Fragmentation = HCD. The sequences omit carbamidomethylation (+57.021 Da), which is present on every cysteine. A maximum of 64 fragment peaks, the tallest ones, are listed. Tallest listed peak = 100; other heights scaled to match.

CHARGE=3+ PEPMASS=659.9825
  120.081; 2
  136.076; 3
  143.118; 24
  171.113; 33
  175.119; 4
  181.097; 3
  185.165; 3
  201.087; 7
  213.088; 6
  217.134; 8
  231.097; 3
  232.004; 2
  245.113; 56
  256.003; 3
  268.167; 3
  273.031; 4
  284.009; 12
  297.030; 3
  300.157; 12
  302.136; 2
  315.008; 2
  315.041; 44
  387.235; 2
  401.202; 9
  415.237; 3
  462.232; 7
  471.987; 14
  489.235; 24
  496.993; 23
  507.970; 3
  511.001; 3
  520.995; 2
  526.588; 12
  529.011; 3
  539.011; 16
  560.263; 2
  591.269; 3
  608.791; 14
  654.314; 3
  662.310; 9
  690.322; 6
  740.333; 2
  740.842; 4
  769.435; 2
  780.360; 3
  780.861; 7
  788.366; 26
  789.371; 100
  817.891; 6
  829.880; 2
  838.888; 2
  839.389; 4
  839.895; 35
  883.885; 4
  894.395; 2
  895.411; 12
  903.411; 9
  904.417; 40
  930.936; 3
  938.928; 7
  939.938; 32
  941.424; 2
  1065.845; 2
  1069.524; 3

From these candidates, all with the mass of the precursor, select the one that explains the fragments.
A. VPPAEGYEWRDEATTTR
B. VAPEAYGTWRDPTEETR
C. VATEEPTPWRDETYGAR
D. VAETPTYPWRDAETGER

Result: D, VAETPTYPWRDAETGER. Count the b and y ions that match: 2 for A, 6 for B, 6 for C and 16 for D.

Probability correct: 0.99
Matched peaks: 136.076 [imm. Y] | 143.118 [a(2)+] | 171.113 [b(2)+] | 175.119 [y(1)+] | 181.097 [y(3)++] | 201.087 [internal AE] | 213.088 [internal ET-H2O] | 231.097 [internal ET] | 300.157 [b(3)+] | 302.136 [internal AET] | 401.202 [b(4)+] | 462.232 [y(4)+] | 560.263 [y(9)++] | 591.269 [y(5)+] | 608.791 [y(10)++] | 654.314 [prec-NH3+++] | 662.310 [y(6)+] | 690.322 [y(11)++] | 740.842 [y(12)++] | 780.360 [y(13)-H2O++] | 780.861 [y(13)-NH3++] | 789.371 [y(13)++] | 839.895 [y(14)++] | 895.411 [y(15)-H2O++] | 904.417 [y(15)++] | 930.936 [y(16)-H2O++] | 939.938 [y(16)++]